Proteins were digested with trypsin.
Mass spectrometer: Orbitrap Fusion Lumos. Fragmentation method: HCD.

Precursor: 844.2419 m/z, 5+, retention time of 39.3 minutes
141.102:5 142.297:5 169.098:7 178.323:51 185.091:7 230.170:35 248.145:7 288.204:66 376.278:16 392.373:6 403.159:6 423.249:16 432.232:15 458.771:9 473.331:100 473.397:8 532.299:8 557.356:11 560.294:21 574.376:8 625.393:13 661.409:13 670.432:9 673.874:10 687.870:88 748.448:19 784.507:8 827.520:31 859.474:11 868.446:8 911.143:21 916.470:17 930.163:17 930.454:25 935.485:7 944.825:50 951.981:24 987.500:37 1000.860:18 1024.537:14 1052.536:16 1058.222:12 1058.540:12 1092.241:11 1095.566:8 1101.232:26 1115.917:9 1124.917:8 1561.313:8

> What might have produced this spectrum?
(tmt)-SDGAPASDSK(tmt)PGSSEAAPSSK(tmt)ETPAATEAPSSTPK(tmt) (firm, 99%)

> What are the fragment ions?
ion	m/z
y1	376.278
y2	473.331
y3	574.376
y4	661.409
y5	748.448
y6++	423.249
y7++	458.771
b2	432.232
b4	560.294
b10++	687.870
b15++	916.470
b16++	951.981
b17++	987.500
b22+++	911.143
b23+++	944.825
b25+++	1000.860
b26+++	1024.537
b27+++	1058.222
b28+++	1101.232
b29+++	1124.917
y3-NH3	557.356
a4	532.299
internal AP-CO	141.102
internal AP	169.098
internal PS	185.091
internal PSSK(tmt)ET	859.474
tag ion	230.170

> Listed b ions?
b2, b4, b10, b15, b16, b17, b22, b23, b25, b26, b27, b28 and b29.

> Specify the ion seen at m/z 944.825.
At m/z 944.825 the ion is b23+++, which denotes the first 23 residues (SDGAPASDSKPGSSEAAPSSKET), charge 3+.

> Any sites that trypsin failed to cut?
1: after K21.